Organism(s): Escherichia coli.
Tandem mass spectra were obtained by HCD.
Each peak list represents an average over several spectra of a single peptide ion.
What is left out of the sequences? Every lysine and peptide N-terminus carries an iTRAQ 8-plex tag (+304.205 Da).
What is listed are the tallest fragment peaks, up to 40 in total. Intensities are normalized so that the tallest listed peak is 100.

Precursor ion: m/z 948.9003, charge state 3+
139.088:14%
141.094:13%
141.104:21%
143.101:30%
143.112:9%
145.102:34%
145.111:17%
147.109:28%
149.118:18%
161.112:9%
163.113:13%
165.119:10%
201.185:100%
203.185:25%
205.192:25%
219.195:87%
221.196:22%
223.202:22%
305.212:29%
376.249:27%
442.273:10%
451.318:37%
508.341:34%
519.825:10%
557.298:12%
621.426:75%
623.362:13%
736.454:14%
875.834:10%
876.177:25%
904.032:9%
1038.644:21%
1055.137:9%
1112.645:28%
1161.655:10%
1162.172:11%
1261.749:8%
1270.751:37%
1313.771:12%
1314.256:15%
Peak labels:
- y1, 451.318
- y3, 621.426
- y4, 736.454
- y11++, 904.032
- b1, 376.249
- b4, 1038.644
- b4++, 519.825
- b11++, 1055.137
- b12++, 1112.645
- intact tag, 305.212
ID: ATKEPIKNEANN(deam)GLK
Certainty: 0.90
Explained intensity: 27%
Cleavages seen: 5 of 14
Source protein: Peptidyl-prolyl cis-trans isomerase B (ppiB, P23869)
Residues: 63-77
Stretches of unproven order: T2-E4, P5-N11, G13-L14